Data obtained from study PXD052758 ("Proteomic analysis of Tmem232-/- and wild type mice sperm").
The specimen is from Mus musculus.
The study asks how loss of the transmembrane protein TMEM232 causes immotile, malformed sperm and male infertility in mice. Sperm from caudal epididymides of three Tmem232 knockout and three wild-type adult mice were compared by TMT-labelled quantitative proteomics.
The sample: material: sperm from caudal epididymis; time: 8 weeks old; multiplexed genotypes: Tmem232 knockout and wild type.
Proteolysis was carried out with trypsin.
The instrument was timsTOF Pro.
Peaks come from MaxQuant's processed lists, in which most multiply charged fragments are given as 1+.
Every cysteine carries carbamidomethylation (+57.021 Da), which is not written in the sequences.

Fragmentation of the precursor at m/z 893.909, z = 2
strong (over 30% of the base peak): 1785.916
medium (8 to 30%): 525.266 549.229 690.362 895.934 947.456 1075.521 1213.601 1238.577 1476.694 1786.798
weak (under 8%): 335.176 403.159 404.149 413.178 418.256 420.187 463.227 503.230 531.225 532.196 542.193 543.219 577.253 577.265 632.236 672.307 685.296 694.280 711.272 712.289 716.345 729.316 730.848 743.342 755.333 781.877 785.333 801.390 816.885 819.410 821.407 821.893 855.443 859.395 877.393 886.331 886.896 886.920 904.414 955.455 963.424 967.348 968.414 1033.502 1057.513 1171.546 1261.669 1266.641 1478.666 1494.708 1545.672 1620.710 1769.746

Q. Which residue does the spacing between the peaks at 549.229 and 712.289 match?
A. A gap of 163.060 fits tyrosine (Y), residue mass 163.063.

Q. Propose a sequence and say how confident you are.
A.
- EYQQYQQELNQMGK | 99%

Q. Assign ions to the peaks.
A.
ion	m/z
y3	335.176
b3-H2O	403.159
b3-NH3	404.149
internal YQQ	420.187
y4	463.227
b4-H2O	531.225
b4-NH3	532.196
b4	549.229
y6	690.362
b5-H2O	694.280
b5	712.289
y7-H2O	801.390
y7	819.410
y8	947.456
b7	968.414
y9-H2O	1057.513
y9	1075.521
y10	1238.577
y12-H2O	1476.694
y12	1494.708
precursor	1786.798

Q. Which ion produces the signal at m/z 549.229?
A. What appears at m/z 549.229 is b4, namely the first 4 residues (EYQQ), charge 1+.